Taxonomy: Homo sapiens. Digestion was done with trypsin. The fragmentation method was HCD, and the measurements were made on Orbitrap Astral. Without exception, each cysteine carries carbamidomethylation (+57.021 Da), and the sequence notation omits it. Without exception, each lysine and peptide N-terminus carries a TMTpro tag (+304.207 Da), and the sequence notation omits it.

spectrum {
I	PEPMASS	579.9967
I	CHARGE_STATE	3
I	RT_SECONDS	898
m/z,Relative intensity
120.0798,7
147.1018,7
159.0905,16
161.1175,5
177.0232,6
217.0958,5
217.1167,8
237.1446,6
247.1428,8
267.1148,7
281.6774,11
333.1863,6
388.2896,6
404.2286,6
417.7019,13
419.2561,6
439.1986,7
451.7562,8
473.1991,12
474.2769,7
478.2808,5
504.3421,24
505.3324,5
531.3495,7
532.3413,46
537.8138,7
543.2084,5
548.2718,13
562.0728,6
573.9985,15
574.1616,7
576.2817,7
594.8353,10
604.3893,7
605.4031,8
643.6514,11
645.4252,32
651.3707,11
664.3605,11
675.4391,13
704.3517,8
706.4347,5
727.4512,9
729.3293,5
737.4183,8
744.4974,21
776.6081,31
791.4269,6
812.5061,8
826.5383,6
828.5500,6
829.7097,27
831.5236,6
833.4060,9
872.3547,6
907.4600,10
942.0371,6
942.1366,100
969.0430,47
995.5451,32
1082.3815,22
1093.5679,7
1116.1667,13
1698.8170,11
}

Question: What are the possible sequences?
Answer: NLLVSGWWGFVR [0.99]

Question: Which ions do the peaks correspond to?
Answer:
120.0798  imm. F
159.0905  imm. W
404.2286  y3-NH3
419.2561  b1
478.2808  y4
504.3421  a2
532.3413  b2
573.9985  precursor-H2O^3
645.4252  b3
651.3707  y11-H2O^2
664.3605  y5
744.4974  b4
831.5236  b5
833.4060  y6-NH3
907.4600  y7
1093.5679  y9

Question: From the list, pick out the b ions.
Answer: b1, b2, b3, b4 and b5.

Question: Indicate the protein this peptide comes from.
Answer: Delta(14)-sterol reductase LBR (LBR, Q14739), residues 533 to 544.

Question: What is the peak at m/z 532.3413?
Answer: Ion b2 is the peak at m/z 532.3413: the first 2 residues (NL), charge 1+.

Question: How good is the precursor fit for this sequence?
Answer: With a calculated m/z of 579.9968, the error comes to -0.2 ppm.